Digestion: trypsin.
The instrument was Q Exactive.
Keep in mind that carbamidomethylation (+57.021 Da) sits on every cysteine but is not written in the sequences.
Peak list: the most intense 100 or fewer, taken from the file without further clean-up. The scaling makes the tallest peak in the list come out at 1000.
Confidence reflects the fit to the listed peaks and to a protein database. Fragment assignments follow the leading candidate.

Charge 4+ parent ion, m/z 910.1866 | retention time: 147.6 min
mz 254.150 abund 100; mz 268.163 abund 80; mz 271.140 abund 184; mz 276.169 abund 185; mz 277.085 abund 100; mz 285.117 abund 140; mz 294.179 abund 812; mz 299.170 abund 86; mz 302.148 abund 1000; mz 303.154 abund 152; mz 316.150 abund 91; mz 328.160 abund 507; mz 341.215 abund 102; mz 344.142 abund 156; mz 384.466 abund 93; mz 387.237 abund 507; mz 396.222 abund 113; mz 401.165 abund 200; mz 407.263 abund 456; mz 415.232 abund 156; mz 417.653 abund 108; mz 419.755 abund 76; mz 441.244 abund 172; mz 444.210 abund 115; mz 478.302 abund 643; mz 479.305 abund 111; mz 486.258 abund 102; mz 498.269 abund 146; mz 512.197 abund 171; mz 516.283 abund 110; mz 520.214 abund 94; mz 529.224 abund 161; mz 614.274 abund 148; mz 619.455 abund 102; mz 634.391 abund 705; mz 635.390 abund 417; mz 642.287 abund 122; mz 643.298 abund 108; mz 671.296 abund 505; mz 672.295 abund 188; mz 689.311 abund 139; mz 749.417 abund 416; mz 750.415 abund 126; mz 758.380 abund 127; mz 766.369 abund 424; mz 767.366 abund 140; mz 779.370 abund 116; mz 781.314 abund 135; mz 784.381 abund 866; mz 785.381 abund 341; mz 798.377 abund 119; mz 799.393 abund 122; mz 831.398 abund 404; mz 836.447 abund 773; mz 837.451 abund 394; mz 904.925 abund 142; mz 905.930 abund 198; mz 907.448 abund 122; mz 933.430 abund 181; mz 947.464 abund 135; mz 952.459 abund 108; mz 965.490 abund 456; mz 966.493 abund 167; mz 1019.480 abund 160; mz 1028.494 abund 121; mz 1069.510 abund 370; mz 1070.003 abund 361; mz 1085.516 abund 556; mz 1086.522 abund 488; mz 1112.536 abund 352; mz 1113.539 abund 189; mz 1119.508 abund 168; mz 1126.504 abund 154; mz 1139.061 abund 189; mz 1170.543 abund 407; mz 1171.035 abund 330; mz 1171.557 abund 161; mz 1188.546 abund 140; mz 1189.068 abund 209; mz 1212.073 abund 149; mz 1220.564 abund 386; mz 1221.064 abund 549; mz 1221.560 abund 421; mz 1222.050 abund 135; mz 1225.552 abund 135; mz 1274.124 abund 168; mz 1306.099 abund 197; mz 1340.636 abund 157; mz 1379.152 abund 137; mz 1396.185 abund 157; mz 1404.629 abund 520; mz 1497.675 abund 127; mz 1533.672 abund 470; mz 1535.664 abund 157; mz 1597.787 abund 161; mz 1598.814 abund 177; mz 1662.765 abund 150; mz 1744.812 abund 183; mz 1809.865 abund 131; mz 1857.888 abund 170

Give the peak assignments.
294.179 (y2 +FK); 407.263 (y3 +L); 478.302 (y4 +A); 634.391 (y6 +GV); 749.417 (y7 +D); 836.447 (y8 +S); 965.490 (y9 +E); 1112.536 (y10 +M[Oxidation]); 1404.629 (y12 +YE); 1533.672 (y13 +E); 831.398 (y14 2+ +K); 904.925 (y15 2+ +F); 1069.510 (y18 2+ +TDI); 1220.564 (y21 2+ +TSN); 1379.152 (y24 2+ +FGI); 271.140 (b3 +AAQ); 328.160 (b4 +G); 441.244 (b5 +I); 671.296 (b7 +DD); 784.381 (b8 +I); 1028.494 (b10 +PF); 1085.516 (b11 +G); 276.169 (y2-H2O); 1340.636 (y12-CH4SO); 799.393 (y14-CH4SO 2+); 952.459 (y16-H2O 2+); 766.369 (b8-H2O); 643.298 (a7); 905.930 (parent-NH3 4+); 277.085 (int EM[Oxidation]); 299.170 (int QGI); 302.148 (int PFG); 341.215 (int GVAL); 344.142 (int IDD); 401.165 (int GIDD); 415.232 (int IPFG); 444.210 (int NTDI); 516.283 (int PFGIT); 303.154 (int PFG iso1); 479.305 (y4 iso1); 635.390 (y6 iso1); 672.295 (b7 iso1); 750.415 (y7 iso1); 767.366 (b8-H2O iso1); 785.381 (b8 iso1); 837.451 (y8 iso1); 966.493 (y9 iso1); 1070.003 (y18 2+ iso1); 1086.522 (b11 iso1); 1113.539 (y10 iso1); 1221.064 (y21 2+ iso1); 1221.560 (y21 2+ iso2)

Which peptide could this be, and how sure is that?
AAQGIDDIPFGITSNTDIFKEYEM[Oxidation]ESDGVALFK, probability 99%

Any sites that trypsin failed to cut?
Yes; the enzyme missed 1, after K20.

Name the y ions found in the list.
y2, y3, y4, y6, y7, y8, y9, y10, y12, y13, y14, y15, y18, y21 and y24.

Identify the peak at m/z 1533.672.
m/z 1533.672, ion y13, the last 13 residues (EYEMESDGVALFK), charge 1+.